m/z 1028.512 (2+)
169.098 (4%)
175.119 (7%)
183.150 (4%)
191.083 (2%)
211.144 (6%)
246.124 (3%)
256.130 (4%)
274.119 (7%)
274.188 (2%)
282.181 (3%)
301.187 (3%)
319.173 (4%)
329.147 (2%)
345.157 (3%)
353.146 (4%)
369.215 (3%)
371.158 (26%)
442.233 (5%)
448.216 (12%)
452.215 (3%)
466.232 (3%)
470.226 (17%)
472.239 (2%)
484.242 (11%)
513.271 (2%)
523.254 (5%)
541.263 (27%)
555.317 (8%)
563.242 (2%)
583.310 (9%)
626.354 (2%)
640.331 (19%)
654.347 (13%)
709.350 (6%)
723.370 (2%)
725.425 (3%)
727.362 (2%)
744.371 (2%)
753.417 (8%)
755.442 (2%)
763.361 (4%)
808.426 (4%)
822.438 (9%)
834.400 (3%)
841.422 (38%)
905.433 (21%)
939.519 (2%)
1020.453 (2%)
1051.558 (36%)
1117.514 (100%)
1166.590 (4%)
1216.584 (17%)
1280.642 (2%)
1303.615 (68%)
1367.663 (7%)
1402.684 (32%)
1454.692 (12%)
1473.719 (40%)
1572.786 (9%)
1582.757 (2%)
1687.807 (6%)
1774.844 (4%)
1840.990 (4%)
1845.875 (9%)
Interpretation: IPASDVAVSVPDAASLDESGR 99%
Mods: none; Elemental formula: C86H142N24O34; Backbone bonds with an ion: 17 of 20; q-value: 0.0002; From protein: Ribosome hibernation promoting factor (lrtA, A0ABY3Z7I7); Protein positions: 109-129; Species: Streptomyces rimosus; Neutral mass: 2055.009 Da
Fragment assignments:
  169.10 int PA
  175.12 y1+
  183.15 a2+
  211.14 b2+
  256.13 int PAS
  282.18 b3+
  319.17 y3+
  369.22 b4+
  371.16 int PASD
  448.22 y4+
  466.23 b5-H2O+
  470.23 int PASDV
  484.24 b5+
  541.26 int PASDVA
  555.32 a6+
  563.24 y5+
  583.31 b6+
  626.35 a7+
  654.35 b7+
  725.43 a8+
  753.42 b8+
  763.36 y7+
  822.44 b9-H2O+
  834.40 y8+
  905.43 y9+
  939.52 b10+
  1020.45 y10+
  1117.51 y11+
  1216.58 y12+
  1303.62 y13+
  1402.68 y14+
  1473.72 y15+
  1572.79 y16+
  1687.81 y17+
  1774.84 y18+
  1845.88 y19+

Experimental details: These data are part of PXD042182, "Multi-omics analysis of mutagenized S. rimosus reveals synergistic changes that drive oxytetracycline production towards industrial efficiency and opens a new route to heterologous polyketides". In terms of species, the sample is from Streptomyces rimosus subsp. rimosus. The sample: material: cells. The digesting enzyme was trypsin. The data come from Q Exactive HF. The peak lists were processed by MaxQuant, which moves fragments of known charge to their 1+ m/z.